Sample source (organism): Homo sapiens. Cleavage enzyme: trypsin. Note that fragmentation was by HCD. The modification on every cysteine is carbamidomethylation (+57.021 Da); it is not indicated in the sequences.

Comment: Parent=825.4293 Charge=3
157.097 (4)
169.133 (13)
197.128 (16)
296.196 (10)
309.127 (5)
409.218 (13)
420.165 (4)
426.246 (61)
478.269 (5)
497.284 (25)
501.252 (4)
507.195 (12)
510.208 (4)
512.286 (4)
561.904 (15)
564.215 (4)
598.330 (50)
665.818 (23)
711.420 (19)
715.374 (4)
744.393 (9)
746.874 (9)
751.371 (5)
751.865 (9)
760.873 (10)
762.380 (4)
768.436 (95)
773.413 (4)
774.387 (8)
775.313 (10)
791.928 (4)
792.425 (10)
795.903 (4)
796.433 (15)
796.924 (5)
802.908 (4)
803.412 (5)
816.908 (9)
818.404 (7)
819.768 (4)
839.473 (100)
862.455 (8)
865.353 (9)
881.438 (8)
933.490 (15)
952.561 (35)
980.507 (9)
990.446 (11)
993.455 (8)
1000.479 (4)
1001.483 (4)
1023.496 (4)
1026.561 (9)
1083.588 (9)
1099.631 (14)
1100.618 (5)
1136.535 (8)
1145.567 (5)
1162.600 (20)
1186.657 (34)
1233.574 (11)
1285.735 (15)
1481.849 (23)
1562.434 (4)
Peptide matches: {"[+43.0058]-QHNSGPNSKPVVSFIAGLTAPPGR": "90%"}
Modified residues: carbamylation on the N-terminus; Molecular formula: C108H172N34O33; Monoisotopic mass: 2473.2826 Da; Matched intensity: 66%; Bonds covered: 15 of 23; Protein: Succinate--CoA ligase [ADP/GDP-forming] subunit alpha, mitochondrial (SUCLG1, P53597); Location: 272-295; Organism: Homo sapiens; Neutral mass: 2473.266 Da; Order taken from the database: Q1-H2, G5-S8, P10-V11, P21-R24
Identified fragments: y4+ at 426.246, y5+ at 497.284, y6+ at 598.330, y7+ at 711.420, y8+ at 768.436, y9+ at 839.473, y10+ at 952.561, y11+ at 1099.631, y12+ at 1186.657, y13+ at 1285.735, y15+ at 1481.849, y21++ at 1026.561, y22++ at 1083.588, b2+ at 309.127, b4+ at 510.208, b8+ at 865.353, b9+ at 993.455, b15++ at 818.404, y4-NH3+ at 409.218, b19-H2O++ at 980.507, p-NH3+++ at 819.768, int(PV-CO) at 169.133, int(PV) at 197.128, int(PVV) at 296.196